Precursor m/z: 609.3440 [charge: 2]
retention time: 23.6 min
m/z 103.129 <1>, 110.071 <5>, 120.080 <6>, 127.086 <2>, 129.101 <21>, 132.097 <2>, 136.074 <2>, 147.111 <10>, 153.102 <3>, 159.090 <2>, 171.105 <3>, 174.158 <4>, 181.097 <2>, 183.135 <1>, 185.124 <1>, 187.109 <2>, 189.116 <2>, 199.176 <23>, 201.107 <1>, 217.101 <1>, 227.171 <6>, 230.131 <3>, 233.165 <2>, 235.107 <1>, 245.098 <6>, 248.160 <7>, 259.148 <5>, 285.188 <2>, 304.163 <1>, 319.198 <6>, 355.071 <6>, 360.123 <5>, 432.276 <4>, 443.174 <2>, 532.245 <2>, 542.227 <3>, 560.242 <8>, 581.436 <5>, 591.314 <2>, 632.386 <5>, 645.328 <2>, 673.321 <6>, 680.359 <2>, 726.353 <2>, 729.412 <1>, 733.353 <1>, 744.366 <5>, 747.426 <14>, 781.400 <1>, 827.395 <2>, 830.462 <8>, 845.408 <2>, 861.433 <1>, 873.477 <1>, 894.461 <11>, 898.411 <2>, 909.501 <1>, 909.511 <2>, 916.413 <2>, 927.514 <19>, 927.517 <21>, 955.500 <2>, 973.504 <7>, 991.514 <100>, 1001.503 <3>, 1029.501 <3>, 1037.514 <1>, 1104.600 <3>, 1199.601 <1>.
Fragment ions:
147.11	y1 +K
248.16	y2 +T
319.20	y3 +A
432.28	y4 +I
747.43	y7 +DTV
894.46	y8 +M(ox)
991.51	y9 +P
1104.60	y10 +L
129.10	y1-H2O
729.41	y7-H2O
830.46	y8-CH4SO
927.51	y9-CH4SO
973.50	y9-H2O
217.10	PM(ox)-CO internal
245.10	PM(ox) internal
360.12	PM(ox)D internal
560.24	PM(ox)DTV internal
673.32	PM(ox)DTVI internal
Peptide: ILPM(ox)DTVIATK - high
Mods: oxidation on M4
Formula: C54H96N12O17S
Calculated mass: 1216.6737 Da
Bond coverage: 8 of 10

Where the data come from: The proteins underwent trypsin digestion.